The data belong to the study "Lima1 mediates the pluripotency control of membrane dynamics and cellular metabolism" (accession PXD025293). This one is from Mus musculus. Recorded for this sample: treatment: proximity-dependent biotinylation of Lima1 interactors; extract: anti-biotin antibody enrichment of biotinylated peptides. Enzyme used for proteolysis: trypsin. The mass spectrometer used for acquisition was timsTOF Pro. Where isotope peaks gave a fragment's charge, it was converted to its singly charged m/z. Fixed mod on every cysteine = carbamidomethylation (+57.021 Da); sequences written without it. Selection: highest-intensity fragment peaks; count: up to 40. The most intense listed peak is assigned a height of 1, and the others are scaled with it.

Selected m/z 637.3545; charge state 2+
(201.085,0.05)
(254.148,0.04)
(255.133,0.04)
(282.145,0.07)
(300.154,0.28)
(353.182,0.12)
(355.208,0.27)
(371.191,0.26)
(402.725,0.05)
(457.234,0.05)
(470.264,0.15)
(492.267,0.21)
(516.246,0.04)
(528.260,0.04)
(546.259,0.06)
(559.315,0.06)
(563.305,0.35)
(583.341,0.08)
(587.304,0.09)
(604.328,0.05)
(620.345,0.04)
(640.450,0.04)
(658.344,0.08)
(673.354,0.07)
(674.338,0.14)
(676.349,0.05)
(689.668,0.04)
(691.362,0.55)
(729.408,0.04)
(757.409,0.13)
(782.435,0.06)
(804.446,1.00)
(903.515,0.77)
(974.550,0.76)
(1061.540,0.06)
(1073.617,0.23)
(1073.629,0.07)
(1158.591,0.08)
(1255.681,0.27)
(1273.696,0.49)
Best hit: EAVAVLQAHHAK (near certain, 99%)
Modified residues: none
Chemical formula: C56H92N18O16
Theoretical neutral mass: 1272.6939 Da
Mass error: +0.5 ppm
Intensity explained: 80%
Bond coverage: 8 of 11
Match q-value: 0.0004
Source protein: Polyadenylate-binding protein (Pabpc4, Q6PHQ9)
Protein positions: 634-645
Species: Mus musculus
Measured neutral mass: 1272.694 Da
Termini: one end was not made by the enzyme
Residues whose order the peaks leave open: E1-A2, H10-K12
Peak labels: b2 = 201.09; b3-H2O = 282.15; b3 = 300.15; b4-H2O = 353.18; y3 = 355.21; b4 = 371.19; y7++ = 402.73; b5 = 470.26; y4 = 492.27; y5 = 563.31; b6 = 583.34; y6-NH3 = 674.34; y6 = 691.36; b8 = 782.44; y7 = 804.45; y8 = 903.52; y9 = 974.55; y10 = 1073.62; parent = 1273.70